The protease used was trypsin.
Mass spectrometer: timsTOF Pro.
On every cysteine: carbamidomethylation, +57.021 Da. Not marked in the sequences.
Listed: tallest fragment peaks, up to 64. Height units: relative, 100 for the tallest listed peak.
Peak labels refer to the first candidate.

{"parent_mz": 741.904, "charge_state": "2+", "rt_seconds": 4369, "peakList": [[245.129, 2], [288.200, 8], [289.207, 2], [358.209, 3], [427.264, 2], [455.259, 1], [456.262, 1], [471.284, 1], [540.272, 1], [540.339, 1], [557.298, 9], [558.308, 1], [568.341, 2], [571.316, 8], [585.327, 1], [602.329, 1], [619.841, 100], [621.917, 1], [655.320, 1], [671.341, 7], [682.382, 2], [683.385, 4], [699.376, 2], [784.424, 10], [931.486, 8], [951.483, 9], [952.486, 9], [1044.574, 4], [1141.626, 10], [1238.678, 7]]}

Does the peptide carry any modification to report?
Modifications to report: none.

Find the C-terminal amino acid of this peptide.
R, arginine.

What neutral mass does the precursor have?
Neutral mass: 1481.793 Da; formula: (m/z − 1.00728) × 2.

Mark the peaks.
288.200	y2
557.298	y5
671.341	y6
784.424	y7
931.486	y8
1044.574	y9
1141.626	y10
571.316	y10^2
1238.678	y11
619.841	y11^2
245.129	b2
699.376	b6
540.272	y5-NH3
358.209	internal PLF
455.259	internal PPLF
568.341	internal PPLFL
682.382	internal PPLFLN

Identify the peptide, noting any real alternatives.
MLPPLFLNPGDLR
Chance of being right: 99%